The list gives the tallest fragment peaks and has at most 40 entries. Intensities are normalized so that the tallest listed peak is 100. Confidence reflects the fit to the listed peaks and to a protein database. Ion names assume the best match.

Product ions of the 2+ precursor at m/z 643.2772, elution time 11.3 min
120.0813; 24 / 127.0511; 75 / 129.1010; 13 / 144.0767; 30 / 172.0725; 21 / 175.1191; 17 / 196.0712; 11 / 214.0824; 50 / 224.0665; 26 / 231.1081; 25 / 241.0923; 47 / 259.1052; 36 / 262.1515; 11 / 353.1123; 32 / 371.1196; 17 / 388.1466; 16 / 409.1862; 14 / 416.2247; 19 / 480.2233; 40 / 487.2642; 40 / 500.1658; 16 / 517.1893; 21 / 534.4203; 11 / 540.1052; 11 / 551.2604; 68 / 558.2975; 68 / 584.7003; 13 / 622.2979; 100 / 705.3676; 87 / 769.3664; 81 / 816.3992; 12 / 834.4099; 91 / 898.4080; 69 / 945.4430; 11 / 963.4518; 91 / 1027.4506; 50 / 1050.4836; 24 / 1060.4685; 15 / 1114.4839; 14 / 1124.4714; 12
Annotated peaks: y1 (175.12), y2 (262.15), y3 (409.19), y4 (480.22), y5 (551.26), y6 (622.30), y7 (769.37), y8 (898.41), y9 (1027.45), y10 (1114.48), b1 (172.07), b2 (259.11), b3 (388.15), b4 (517.19), y4-CH4SO (416.22), y5-CH4SO (487.26), y6-CH4SO (558.30), y7-CH4SO (705.37), y8-CH4SO (834.41), y9-CH4SO (963.45), y10-CH4SO (1050.48), b2-H2O (241.09), b3-NH3 (371.12), b4-NH3 (500.17), a1 (144.08), a2 (231.11), imm. F (120.08)
Ranking:
  [Carbamidomethyl]-NSEEFAAAM[Oxidation]SR | probable
Modifications: carbamidomethylation on the N-terminus and oxidation on M9
Molecular formula: C51H80N16O21S
Monoisotopic mass: 1284.5405 Da
Intensity explained: 80%
Bonds covered: 10 of 10
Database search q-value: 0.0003
Protein's organism: Homo sapiens
Observed mass: 1284.540 Da
Residues whose order the peaks leave open: none

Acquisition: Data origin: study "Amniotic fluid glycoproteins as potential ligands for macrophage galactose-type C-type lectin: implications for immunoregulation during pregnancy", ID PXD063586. Source species: Homo sapiens. Recorded for this sample: material: amniotic fluid. Protease used: trypsin. These spectra were measured on Orbitrap Exploris 480.